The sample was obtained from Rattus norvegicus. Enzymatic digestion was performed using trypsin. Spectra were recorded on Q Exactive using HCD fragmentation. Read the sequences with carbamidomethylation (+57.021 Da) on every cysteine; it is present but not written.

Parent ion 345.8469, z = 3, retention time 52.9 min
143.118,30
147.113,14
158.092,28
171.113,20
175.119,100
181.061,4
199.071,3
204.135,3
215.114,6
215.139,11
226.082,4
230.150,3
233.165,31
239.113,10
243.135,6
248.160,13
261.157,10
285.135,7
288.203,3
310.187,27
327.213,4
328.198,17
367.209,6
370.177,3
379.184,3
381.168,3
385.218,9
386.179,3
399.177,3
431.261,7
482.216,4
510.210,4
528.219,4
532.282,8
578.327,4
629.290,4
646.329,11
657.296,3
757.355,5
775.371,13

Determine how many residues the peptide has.
Number of residues: 8.

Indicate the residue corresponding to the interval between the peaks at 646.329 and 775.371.
The spacing of 129.042 matches glutamate (E), whose residue mass is 129.043.

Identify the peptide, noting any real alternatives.
FIENFHTK (confident, 99%)

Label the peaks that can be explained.
y1 147.113
y2 248.160
y3 385.218
y4 532.282
y5 646.329
y6 775.371
b2 261.157
y2-H2O 230.150
y3-H2O 367.209
y6-H2O 757.355
y6-H2O(2+) 379.184
b6-NH3(2+) 386.179
a2 233.165
internal NFH 399.177
internal ENFH 528.219

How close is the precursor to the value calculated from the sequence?
Theoretical m/z 345.8468; mass error +0.3 ppm.

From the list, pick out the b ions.
b2.

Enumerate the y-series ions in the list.
y1, y2, y3, y4, y5 and y6.